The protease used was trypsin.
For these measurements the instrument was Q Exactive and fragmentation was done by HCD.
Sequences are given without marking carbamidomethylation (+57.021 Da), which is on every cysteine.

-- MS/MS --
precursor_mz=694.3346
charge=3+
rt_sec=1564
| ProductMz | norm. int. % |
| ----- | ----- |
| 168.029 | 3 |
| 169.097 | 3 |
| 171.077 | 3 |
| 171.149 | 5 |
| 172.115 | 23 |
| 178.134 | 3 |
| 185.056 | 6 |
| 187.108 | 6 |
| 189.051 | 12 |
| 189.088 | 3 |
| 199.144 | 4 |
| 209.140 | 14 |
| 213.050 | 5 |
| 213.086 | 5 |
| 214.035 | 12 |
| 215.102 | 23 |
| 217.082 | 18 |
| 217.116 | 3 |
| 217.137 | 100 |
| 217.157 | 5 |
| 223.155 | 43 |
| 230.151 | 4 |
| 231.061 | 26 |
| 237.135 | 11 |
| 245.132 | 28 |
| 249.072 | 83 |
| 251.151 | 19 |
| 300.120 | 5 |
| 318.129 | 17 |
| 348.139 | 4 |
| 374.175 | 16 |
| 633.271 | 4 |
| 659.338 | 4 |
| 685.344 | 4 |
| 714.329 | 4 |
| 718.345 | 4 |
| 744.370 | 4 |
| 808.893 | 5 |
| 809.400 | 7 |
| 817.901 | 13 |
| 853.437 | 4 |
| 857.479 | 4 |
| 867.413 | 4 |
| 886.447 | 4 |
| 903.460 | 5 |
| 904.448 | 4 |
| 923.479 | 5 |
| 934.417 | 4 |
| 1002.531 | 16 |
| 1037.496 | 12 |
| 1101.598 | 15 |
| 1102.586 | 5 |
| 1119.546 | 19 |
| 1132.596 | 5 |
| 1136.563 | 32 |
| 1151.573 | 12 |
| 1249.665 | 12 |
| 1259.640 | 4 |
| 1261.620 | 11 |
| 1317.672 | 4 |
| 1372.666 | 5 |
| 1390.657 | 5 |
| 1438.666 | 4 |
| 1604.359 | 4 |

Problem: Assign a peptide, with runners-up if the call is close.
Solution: MIETKDGKVVSETSEVVDD [almost certain]

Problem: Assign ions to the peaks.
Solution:
a2: 217.137
y2: 249.072
b2: 245.132
y2-H2O: 231.061
int VD: 215.102
int SE: 217.082
int SET: 318.129
b3: 374.175
b9: 1002.531
b10: 1101.598
b15 2+: 817.901
b15-H2O 2+ isotope: 809.400
int VS: 187.108
b8: 903.460
int SET-H2O: 300.120
b15-H2O 2+: 808.893
int VV-CO: 171.149
int TK: 230.151
b14-H2O 2+: 744.370
b6: 718.345
int VV: 199.144
y3: 348.139
b12: 1317.672
b12 2+: 659.338
int TS: 189.088
int VS-H2O: 169.097
int TS-H2O: 171.077

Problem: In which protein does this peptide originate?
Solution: Keratin, type II cytoskeletal 8 (K2C8, B5X320), residues 519 to 537; number of other genes with the same peptide: 1.